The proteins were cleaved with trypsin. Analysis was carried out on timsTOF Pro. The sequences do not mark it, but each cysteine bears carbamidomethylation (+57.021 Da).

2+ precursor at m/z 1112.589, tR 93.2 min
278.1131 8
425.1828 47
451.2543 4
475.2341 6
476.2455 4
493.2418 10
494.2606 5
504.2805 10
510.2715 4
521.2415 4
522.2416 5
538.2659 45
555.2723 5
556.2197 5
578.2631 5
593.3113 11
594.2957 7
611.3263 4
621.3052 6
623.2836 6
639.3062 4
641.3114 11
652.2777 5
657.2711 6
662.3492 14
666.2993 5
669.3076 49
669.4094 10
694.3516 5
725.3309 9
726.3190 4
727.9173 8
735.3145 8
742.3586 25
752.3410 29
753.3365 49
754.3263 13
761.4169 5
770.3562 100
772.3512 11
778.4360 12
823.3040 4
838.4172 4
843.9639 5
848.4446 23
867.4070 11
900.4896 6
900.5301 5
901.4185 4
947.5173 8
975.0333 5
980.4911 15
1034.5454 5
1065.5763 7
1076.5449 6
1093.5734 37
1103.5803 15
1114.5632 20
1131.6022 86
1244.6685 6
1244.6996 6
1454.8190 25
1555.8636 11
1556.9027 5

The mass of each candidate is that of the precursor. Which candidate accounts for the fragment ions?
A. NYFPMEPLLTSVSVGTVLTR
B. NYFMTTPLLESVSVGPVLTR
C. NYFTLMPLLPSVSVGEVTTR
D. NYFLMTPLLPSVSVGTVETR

The answer is D, NYFLMTPLLPSVSVGTVETR. Matched fragment ions of the b and y series: 4 for A, 5 for B, 17 for C and 22 for D.

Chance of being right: 99%
Identified fragments: y(4)+ 504.2805, y(6)+ +GT 662.3492, y(7)+ +V 761.4169, y(8)+ +S 848.4446, y(9)+ +V 947.5173, y(10)+ +S 1034.5454, y(11)+ +P 1131.6022, y(12)+ +L 1244.6996, y(14)+ +PL 1454.8190, y(14)++ 727.9173, y(15)+ +T 1555.8636, y(15)++ 778.4360, y(16)++ +M 843.9639, y(17)++ +L 900.4896, b(2)+ +NY 278.1131, b(3)+ +F 425.1828, b(4)+ +L 538.2659, b(5)+ +M 669.3076, b(6)+ +T 770.3562, b(7)+ +P 867.4070, b(8)+ +L 980.4911, b(9)+ +L 1093.5734, y(11)-NH3+ 1114.5632, b(4)-NH3+ 521.2415, b(5)-NH3+ 652.2777, b(6)-H2O+ 752.3410, b(6)-NH3+ 753.3365, b(9)-NH3+ 1076.5449, a(4)+ 510.2715, a(5)+ 641.3114, a(6)+ 742.3586, a(9)+ 1065.5763, precursor-H2O++ 1103.5803